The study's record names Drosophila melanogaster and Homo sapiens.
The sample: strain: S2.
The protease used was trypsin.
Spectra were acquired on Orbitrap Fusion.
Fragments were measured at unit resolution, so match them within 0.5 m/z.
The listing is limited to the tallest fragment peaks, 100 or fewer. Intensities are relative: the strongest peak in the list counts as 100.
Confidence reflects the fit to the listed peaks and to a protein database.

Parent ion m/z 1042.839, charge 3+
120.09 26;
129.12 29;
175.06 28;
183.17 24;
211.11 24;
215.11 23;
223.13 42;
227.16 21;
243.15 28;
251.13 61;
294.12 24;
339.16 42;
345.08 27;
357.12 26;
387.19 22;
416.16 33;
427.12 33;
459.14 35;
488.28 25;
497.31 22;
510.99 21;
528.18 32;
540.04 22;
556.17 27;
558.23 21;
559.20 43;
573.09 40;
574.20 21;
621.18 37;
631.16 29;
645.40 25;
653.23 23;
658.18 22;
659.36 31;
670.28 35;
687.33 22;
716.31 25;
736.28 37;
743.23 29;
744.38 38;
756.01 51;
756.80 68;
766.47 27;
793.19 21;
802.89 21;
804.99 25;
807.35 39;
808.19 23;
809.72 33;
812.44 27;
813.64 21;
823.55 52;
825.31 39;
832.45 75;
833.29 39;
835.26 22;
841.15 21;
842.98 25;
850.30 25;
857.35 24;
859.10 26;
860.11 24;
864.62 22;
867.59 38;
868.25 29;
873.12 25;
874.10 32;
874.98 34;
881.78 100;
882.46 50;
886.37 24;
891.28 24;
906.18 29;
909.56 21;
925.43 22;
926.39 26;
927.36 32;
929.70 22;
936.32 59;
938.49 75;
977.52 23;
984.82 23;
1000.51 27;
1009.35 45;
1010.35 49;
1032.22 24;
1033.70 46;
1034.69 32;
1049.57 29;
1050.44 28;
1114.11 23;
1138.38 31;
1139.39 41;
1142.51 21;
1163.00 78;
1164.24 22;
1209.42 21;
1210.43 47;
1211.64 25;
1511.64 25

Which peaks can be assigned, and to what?
294.12	y2 +FK
621.18	y5 +NNV
736.28	y6 +D
807.35	y7 +A
1009.35	y9 +AM
1138.38	y10 +E
868.25	y16++
1049.57	y19++ +NM[Oxidation]T
211.11	b2 +IP
832.45	b14++
881.78	b15++ +V
129.12	y1-H2O
766.47	b13-H2O++
183.17	a2
938.49	y8 or b16++
120.09	imm(F)
808.19	y7 M+1

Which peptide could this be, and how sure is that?
IPLQYYHNNM[Oxidation]TGTNVLLEAMADNNVFK (confident, 99%)

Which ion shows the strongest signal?
Ion b15++ is the peak at m/z 881.78: the first 15 residues (IPLQYYHNNMTGTNV), charge 2+.

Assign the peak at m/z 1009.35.
The ion y9 accounts for m/z 1009.35: the last 9 residues (AMADNNVFK), charge 1+.